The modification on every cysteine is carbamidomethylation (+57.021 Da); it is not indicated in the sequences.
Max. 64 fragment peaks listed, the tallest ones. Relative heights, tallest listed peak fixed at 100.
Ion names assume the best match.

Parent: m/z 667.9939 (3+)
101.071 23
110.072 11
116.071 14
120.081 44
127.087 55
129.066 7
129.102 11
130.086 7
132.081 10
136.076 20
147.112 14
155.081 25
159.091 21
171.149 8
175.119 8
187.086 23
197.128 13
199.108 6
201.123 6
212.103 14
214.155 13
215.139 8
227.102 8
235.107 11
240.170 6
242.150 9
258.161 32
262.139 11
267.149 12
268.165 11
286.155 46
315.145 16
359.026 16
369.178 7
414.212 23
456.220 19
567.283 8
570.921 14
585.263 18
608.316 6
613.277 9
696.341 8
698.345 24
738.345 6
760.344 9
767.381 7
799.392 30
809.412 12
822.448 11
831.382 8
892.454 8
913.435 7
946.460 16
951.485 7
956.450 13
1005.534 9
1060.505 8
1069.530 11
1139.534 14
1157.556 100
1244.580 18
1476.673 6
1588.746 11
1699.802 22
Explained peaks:
ion	m/z
imm Q	101.071
imm H	110.072
imm F	120.081
y_1-H2O	129.102
y_1-NH3	130.086
y_1	147.112
imm W	159.091
internal-TL-H2O	197.128
internal-PN	212.103
internal-QL-CO	214.155
internal-TL	215.139
internal-QL	242.150
a_2	258.161
y_2	262.139
b_2	286.155
internal-WQ	315.145
b_3	414.212
y_4	456.220
y_5	585.263
y_6	698.345
y_14²⁺	738.345
y_7	799.392
y_8	946.460
y_9	1060.505
y_10-H2O	1139.534
y_10	1157.556
y_11	1244.580
y_15	1588.746
y_16-NH3	1699.802
Peptide: VWQLGSSSPNFTLEGHDK
Conf.: 0.99
PTMs: none
Elemental formula: C89H132N24O29
Monoisotopic mass: 2000.9592 Da
Precursor error: +0.3 ppm
Share of listed intensity explained: 60%
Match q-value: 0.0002
Neutral mass: 2000.960 Da

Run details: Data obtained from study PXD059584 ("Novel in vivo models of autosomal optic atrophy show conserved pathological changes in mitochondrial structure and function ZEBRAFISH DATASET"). Species sampled: Danio rerio. Sample details: material: larval heads. Peptides were generated by digestion with trypsin. MS/MS acquired on Q Exactive. Fragments with a clear isotope pattern were recalculated as singly charged ions.